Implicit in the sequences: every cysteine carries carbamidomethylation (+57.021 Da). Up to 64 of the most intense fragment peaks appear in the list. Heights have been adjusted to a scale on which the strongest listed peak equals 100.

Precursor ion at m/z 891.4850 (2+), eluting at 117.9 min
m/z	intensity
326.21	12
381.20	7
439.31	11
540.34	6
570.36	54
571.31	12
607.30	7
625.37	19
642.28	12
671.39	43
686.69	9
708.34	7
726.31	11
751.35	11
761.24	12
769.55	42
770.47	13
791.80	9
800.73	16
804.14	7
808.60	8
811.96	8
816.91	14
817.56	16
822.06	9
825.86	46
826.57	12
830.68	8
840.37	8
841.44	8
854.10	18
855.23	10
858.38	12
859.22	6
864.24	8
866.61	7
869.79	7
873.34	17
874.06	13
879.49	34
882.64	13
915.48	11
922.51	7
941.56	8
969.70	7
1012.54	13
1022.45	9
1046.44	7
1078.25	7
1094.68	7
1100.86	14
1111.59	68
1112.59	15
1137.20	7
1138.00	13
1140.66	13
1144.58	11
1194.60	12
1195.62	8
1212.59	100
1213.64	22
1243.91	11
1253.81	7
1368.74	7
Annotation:
  570.36 y5
  671.39 y6 +T
  1140.66 y10
  1253.81 y11 +L
  1368.74 y12 +D
  642.28 b7
  1111.59 b11
  1212.59 b12 +T
  769.55 b15++ +PLD
  825.86 b16++ +I
  1094.68 b11-NH3
  1194.60 b12-H2O
  1012.54 y9 or b10
  882.64 precursor-H2O++
  571.31 y5 iso1
  1112.59 b11 iso1
  1213.64 b12 iso1
Ranked matches:
1. AGGEVDLKNQVTPLDIL 99%
Modified residues: none; Elemental formula: C78H132N20O27; Matched intensity: 49%; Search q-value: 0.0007; Protein: Pro-epidermal growth factor (EGF, P01133); Residues: 790-806; Precursor neutral mass: 1780.955 Da

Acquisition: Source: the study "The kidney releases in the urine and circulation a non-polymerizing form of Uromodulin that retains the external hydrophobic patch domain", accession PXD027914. organism=Homo sapiens. The sample was digested using chymotrypsin. The experiment used CID for fragmentation. Fragment tolerance: 0.5 m/z.